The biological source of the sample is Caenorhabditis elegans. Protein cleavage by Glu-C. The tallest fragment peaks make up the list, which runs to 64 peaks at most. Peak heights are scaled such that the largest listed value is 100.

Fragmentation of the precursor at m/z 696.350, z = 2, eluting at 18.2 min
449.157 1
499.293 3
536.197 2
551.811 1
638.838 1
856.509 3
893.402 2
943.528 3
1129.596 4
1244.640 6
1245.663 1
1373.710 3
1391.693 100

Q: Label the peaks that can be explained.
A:
m/z 536.20: y4
m/z 893.40: y7
m/z 638.84: y10^2+
m/z 499.29: b4
m/z 856.51: b7
m/z 943.53: b8
m/z 1129.60: b9
m/z 1244.64: b10
m/z 1391.69: prec

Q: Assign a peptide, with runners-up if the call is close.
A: DRKVPFISWDE, secure, 99%